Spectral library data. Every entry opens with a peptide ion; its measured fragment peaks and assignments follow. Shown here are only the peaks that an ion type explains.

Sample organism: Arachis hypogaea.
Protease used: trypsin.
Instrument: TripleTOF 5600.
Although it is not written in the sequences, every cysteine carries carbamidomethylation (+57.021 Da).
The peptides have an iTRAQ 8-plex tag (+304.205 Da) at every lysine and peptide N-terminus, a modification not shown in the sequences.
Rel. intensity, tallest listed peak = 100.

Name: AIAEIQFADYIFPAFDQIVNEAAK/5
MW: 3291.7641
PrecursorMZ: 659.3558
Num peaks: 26
136.07 58 Y immonium
305.21 19 whole tag
315.13 8 int NEA
316.17 15 int FPA
334.14 29 int FAD
350.14 10 int ADY
376.25 70 b1
391.16 9 int FDQ
431.19 25 int PAFD
451.32 42 y1
461.34 10 a2
462.20 11 int QFAD
489.33 53 b2
522.36 57 y2
560.36 62 b3
593.40 20 y3
661.42 16 a4
689.41 100 b4
722.43 11 y4
802.50 25 b5
836.47 15 y5
917.53 10 y6-H2O
930.56 33 b6
935.55 14 y6
1077.65 11 b7
1263.70 12 b9
Match probability: 99%

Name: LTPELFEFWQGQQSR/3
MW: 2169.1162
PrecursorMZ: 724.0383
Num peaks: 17
159.09 57 W immonium
175.12 40 y1
390.20 21 y3
390.30 22 a1
418.29 100 b1
501.33 28 b2-H2O
519.34 54 b2
575.29 71 y5
686.33 22 y6-NH3
703.34 43 y6
745.44 84 b4
817.38 25 y13-H2O²⁺
858.51 15 b5
889.43 25 y7
1036.50 44 y8
1134.65 22 b7
1312.61 16 y10
Match probability: 99%

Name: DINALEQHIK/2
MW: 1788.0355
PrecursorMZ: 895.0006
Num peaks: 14
110.07 13 H immonium
420.24 57 b1
451.31 100 y1
533.32 24 b2
564.41 31 y2
613.33 15 b8²⁺
647.37 28 b3
701.46 30 y3
718.40 20 b4
831.50 15 b5
958.58 21 y5
1088.60 37 b7
1142.71 15 y7
1338.74 33 b9
Match probability: 99%

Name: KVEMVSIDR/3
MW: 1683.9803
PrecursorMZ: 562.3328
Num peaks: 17
158.09 27 y1-NH3
175.12 100 y1
273.12 30 y2-NH3
290.15 15 y2
305.21 29 whole tag
360.16 14 int VEM
369.26 38 b1²⁺
386.21 10 y3-NH3
403.23 16 y3
483.31 30 b3²⁺
589.34 18 y5
720.36 33 y6
836.58 9 b2
849.42 21 y7
948.48 16 y8
1096.66 18 b4
1510.86 13 b8
Match probability: 99%